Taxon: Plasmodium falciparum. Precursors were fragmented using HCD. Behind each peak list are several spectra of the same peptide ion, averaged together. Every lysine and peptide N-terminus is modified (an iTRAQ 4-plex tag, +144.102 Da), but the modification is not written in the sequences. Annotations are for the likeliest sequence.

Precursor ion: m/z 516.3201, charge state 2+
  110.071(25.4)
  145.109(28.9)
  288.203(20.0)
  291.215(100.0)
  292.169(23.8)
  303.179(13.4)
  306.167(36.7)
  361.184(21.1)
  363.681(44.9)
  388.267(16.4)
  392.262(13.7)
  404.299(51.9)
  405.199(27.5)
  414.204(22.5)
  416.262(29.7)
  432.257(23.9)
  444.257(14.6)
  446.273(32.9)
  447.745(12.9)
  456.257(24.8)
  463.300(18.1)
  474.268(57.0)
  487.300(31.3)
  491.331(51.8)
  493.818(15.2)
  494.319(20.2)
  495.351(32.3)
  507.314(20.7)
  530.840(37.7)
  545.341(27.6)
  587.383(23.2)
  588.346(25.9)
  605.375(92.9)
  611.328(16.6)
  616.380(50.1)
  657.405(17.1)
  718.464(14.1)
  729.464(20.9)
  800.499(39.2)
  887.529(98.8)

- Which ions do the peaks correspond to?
  432.26 y4, 545.34 y5 +I, 616.38 y6 +A, 729.46 y7 +L, 800.50 y8 +A, 303.18 b2 +SA, 416.26 b3 +L, 487.30 b4 +A, 657.41 b6 +IG, 388.27 a3, 507.31 p-H2O^2, 145.11 whole tag

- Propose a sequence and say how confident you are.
  - SALAIGISR (prob. 0.99)

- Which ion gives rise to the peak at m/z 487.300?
  The ion b4 accounts for m/z 487.300: the first 4 residues (SALA), charge 1+.

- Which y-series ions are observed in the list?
  y4, y5, y6, y7 and y8.

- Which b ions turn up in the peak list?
  b2, b3, b4 and b6.